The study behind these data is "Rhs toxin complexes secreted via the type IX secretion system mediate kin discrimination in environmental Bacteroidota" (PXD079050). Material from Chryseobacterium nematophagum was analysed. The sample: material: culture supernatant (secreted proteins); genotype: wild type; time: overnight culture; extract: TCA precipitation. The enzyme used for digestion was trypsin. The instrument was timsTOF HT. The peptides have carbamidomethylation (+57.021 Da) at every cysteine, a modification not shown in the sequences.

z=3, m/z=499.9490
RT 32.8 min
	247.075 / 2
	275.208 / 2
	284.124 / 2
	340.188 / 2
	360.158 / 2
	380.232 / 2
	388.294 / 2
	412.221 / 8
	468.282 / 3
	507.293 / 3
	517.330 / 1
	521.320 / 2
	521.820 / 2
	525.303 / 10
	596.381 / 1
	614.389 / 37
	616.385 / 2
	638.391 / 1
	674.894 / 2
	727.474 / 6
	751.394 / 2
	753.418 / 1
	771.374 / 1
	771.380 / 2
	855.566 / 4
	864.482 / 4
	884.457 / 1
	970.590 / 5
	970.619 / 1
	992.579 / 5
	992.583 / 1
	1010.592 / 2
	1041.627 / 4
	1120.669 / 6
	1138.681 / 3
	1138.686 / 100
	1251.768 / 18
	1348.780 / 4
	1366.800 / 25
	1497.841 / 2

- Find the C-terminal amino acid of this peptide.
  K, that is, lysine.

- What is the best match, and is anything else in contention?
  MDIPADKIPELKK
Certainty: very strong
Alternatives: -

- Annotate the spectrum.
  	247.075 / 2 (b2)
	275.208 / 2 (y2)
	284.124 / 2 (internal PAD)
	340.188 / 2 (internal IPE)
	360.158 / 2 (b3)
	380.232 / 2 (y10 3+)
	388.294 / 2 (y3)
	412.221 / 8 (internal PADK)
	468.282 / 3 (internal KIPE)
	507.293 / 3 (?)
	517.330 / 1 (y4)
	521.320 / 2 (y9 2+)
	521.820 / 2 (y9 2+ 13C)
	525.303 / 10 (internal PADKI)
	596.381 / 1 (y5-H2O)
	614.389 / 37 (y5)
	616.385 / 2 (?)
	638.391 / 1 (?)
	674.894 / 2 (y12-H2O 2+)
	727.474 / 6 (y6)
	751.394 / 2 (?)
	753.418 / 1 (?)
	771.374 / 1 (b7)
	771.380 / 2 (?)
	855.566 / 4 (y7)
	864.482 / 4 (?)
	884.457 / 1 (b8)
	970.590 / 5 (y8)
	970.619 / 1 (?)
	992.579 / 5 (?)
	992.583 / 1 (?)
	1010.592 / 2 (?)
	1041.627 / 4 (y9)
	1120.669 / 6 (y10-H2O)
	1138.681 / 3 (y10)
	1138.686 / 100 (?)
	1251.768 / 18 (y11)
	1348.780 / 4 (y12-H2O)
	1366.800 / 25 (y12)
	1497.841 / 2 (parent)